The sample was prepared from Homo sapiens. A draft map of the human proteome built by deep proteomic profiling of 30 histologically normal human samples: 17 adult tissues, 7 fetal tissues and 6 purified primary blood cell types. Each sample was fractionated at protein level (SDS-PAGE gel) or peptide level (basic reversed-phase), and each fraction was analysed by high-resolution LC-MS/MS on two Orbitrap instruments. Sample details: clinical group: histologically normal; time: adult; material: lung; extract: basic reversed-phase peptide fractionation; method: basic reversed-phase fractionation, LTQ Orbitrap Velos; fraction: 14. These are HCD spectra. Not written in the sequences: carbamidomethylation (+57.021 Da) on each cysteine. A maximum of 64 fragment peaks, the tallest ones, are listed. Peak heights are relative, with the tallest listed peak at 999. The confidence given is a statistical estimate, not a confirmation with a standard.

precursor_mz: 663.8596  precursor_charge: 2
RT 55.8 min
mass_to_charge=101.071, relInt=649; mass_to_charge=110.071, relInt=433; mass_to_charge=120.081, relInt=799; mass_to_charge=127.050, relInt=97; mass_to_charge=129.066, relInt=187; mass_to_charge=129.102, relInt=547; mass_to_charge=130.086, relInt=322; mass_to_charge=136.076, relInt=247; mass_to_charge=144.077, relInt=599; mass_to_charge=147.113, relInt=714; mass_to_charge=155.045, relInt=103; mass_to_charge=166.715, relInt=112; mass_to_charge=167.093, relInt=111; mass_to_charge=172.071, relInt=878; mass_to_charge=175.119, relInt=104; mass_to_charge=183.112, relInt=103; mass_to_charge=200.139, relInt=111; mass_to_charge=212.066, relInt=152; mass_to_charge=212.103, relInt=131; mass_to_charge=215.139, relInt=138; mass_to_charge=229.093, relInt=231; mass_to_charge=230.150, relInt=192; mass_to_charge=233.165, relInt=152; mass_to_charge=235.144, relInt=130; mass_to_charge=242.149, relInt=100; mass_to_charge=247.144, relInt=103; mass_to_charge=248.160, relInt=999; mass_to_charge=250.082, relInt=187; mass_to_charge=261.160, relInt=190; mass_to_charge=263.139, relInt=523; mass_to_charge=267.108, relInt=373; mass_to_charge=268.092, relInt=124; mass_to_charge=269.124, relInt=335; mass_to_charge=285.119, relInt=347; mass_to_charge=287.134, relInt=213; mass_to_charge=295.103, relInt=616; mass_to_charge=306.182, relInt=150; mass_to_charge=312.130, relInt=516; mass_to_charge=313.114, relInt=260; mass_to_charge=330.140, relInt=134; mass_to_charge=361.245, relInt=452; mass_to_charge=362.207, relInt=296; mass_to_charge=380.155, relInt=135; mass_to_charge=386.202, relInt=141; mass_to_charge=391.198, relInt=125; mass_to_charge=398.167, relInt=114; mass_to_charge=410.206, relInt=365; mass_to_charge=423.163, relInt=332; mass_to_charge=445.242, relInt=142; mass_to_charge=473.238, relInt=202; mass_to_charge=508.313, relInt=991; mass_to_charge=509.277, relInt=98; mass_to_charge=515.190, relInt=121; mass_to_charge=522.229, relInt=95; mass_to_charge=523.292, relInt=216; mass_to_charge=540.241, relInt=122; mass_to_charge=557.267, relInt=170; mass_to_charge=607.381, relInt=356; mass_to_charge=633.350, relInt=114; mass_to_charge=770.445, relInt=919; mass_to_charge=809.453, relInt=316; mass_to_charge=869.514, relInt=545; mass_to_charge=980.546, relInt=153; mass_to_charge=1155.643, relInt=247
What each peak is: 147.113 (y1), 248.160 (y2), 361.245 (y3), 508.313 (y4), 607.381 (y5), 770.445 (y6), 869.514 (y7), 1155.643 (y10), 172.071 (b1), 229.093 (b2), 330.140 (b3), 557.267 (b5), 129.102 (y1-H2O), 130.086 (y1-NH3), 230.150 (y2-H2O), 980.546 (y8-NH3), 212.066 (b2-NH3), 312.130 (b3-H2O), 313.114 (b3-NH3), 540.241 (b5-NH3), 144.077 (a1), 215.139 (int. LT), 233.165 (int. FL-CO), 235.144 (int. VY-CO), 247.144 (int. VF), 261.160 (int. FL), 263.139 (int. VY), 269.124 (int. GTQ-H2O), 287.134 (int. GTQ), 362.207 (int. VYV), 386.202 (int. GTQV), 391.198 (int. QVY), 410.206 (int. YVF), 509.277 (int. VYVF), 523.292 (int. YVFL), 101.071 (Q immonium), 120.081 (F immonium), 136.076 (Y immonium)
Match: [Carbamyl]-QGTQVYVFLTK (very high, 99%)
PTMs: carbamylation on the N-terminus
Chemical formula: C61H95N15O18
Precursor error: +5.0 ppm
From protein: Hemopexin (HPX, P02790)
Protein positions: 322-332
Order not fixed by the main ion series: none